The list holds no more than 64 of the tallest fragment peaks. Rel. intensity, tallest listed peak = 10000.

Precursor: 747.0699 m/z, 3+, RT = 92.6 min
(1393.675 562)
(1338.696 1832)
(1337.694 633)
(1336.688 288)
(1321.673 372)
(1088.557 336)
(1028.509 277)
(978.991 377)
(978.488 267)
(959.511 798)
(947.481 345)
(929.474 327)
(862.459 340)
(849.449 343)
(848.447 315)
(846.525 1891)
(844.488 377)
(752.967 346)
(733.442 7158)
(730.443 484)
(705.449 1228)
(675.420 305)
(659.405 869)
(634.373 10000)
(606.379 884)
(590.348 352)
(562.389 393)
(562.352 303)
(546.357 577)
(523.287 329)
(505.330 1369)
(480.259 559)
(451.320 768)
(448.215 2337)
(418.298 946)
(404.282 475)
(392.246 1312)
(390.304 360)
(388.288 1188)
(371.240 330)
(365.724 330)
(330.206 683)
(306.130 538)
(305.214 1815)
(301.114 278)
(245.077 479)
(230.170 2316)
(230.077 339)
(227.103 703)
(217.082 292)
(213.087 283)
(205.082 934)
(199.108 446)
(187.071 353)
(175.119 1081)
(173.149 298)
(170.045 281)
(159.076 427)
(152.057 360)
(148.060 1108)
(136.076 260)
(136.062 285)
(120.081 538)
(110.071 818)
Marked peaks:
y1 +E: 148.060
y2 +G: 205.082
y3 +T: 306.130
y10: 1393.675
b1 +[TMTpro]-S: 392.246
b2 +L: 505.330
b3 +E: 634.373
b4 +V: 733.442
b5 +I: 846.525
b8²⁺ +PEK[TMTpro]: 752.967
y2-H2O: 187.071
a3: 606.379
a4: 705.449
int. TG: 159.076
int. PE-CO: 199.108
int. DE-CO: 217.082
int. PE: 227.103
int. ND: 230.077
int. DE: 245.077
int. AND: 301.114
int. EK[TMTpro]: 562.352
int. PEK[TMTpro]: 659.405
int. PEK[TMTpro]A: 730.443
int. PEK[TMTpro]AN: 844.488
int. PEK[TMTpro]AND: 959.511
intact tag: 305.214
Sequences that fit:
1. [TMTpro]-SLEVIPEK[TMTpro]ANDETGE [99%]
PTMs: a TMTpro tag on the N-terminus and a TMTpro tag on K8; Elemental formula: C84[13C]14H161N19[15N]4O35; Backbone bonds with an ion: 9 of 14; Species: Homo sapiens; Neutral mass: 2238.188 Da; Residues whose order the peaks leave open: P6-K8, A9-E12

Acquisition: organism=Homo sapiens. Digested with trypsin. Tandem mass spectra were obtained on Orbitrap Exploris 480 by means of HCD fragmentation.